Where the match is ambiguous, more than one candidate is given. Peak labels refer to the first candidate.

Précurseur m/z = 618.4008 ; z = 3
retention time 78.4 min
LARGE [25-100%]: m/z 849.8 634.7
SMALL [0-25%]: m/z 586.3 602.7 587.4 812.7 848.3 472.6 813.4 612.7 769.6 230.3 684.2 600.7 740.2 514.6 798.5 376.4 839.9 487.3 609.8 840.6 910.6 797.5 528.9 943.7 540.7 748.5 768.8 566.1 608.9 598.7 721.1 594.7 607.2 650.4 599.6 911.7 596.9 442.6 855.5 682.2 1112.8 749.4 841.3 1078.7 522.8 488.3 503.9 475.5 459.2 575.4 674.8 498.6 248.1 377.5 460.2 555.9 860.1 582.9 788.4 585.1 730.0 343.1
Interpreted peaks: 376.4 (y1), 377.5 (y1 M+1), 487.3 (b3), 488.3 (b3 M+1), 528.9 (y5++), 586.3 (y3), 587.4 (y3 M+1), 602.7 (y6++), 634.7 (b7++), 684.2 (y7++), 797.5 (b5), 910.6 (b6), 911.7 (b6 M+1), 943.7 (y4)
Plausible peptides:
1) [+229.1629]-SGLYFIK[+229.1629]PLK[+229.1629] (confidence 99%)
Theoretical neutral mass: 1852.1795 Da; Share of listed intensity explained: 28%; Protein match: Fibrinogen gamma chain (FGG, P02679); Residues: 190-199; Species: Homo sapiens; Order taken from the database: S1-L3, P8-L9

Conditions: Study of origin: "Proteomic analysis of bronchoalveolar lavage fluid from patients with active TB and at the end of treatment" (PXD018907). The sample is from Homo sapiens. Conditions of this sample: material: bronchoalveolar lavage fluid supernatant; mixed groups: active TB pretreatment and end of treatment in one TMT set; extract: albumin and IgG depleted, C18 StageTip fractionated peptides; fraction: fraction 10. The protease here was trypsin. Fragment spectra were generated by CID and measured on Orbitrap Fusion Lumos. The fragment scans are low resolution (about ±0.5 m/z).